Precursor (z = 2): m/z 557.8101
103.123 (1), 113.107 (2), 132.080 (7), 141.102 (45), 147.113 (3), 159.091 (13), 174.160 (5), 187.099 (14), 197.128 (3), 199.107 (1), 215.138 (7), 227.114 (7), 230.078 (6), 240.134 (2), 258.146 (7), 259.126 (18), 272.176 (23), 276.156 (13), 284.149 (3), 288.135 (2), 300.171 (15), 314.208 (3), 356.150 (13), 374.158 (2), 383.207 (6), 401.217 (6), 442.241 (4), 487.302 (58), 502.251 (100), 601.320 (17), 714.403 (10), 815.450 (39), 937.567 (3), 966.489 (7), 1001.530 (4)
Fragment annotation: 147.113 y1+ +K, 276.156 y2+ +E, 502.251 y4+ +PE, 601.320 y5+ +V, 714.403 y6+ +L, 815.450 y7+ +T, 1001.530 y8+ +W, 300.171 b2+ +LW, 401.217 b3+ +T, 258.146 y2-H2O+, 259.126 y2-NH3+, 383.207 b3-H2O+, 272.176 a2+, 197.128 internal VP, 215.138 internal TL, 288.135 internal WT, 314.208 internal TLV, 159.091 immonium W
Peptide call: LWTLVPEEK
P(correct): 99%
Competing matches: none in contention
Modifications: none
Chemical formula: C53H83N11O15
Theoretical neutral mass: 1113.6070 Da
Mass error: -1.2 ppm
Share of listed intensity explained: 62%
Cleavages seen: 7 of 8
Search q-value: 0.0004
Observed mass: 1113.606 Da
Order not fixed by the main ion series: P6-E7

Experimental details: enzyme=trypsin.